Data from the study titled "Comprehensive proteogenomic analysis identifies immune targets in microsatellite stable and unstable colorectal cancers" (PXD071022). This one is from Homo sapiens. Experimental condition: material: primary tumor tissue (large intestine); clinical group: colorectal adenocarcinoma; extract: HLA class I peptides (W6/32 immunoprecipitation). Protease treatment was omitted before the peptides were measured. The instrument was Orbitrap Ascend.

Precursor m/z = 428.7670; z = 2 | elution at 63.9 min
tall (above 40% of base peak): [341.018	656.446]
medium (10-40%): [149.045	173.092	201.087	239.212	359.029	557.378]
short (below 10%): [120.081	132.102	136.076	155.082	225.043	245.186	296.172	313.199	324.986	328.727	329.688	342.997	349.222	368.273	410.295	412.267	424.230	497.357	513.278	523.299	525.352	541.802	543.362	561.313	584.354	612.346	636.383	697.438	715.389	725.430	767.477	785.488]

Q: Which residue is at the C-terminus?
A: That is leucine or isoleucine (L/I).

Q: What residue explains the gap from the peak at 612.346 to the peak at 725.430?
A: The distance between the peaks is 113.084, which fits the residue mass of leucine or isoleucine (L/I), 113.084.

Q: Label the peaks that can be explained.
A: 656.446 -> y6, 557.378 -> y5, 173.092 -> a2, 201.087 -> b2, 725.430 -> b7, 612.346 -> b6, 767.477 -> y7-H2O, 132.102 -> y1, 785.488 -> y7, 513.278 -> b5, 697.438 -> a7, 313.199 -> int(VGR), 584.354 -> a6, 328.727 -> y6^2, 412.267 -> int(VGRV), 245.186 -> y2

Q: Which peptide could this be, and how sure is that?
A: AEVGRVLL - very high

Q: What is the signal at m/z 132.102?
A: That's y1 at m/z 132.102, in other words the last residue (L), charge 1+.

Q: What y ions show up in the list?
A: y1, y2, y5, y6 and y7.

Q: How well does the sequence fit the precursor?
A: Since the calculated m/z is 428.7662, the error works out to +1.9 ppm.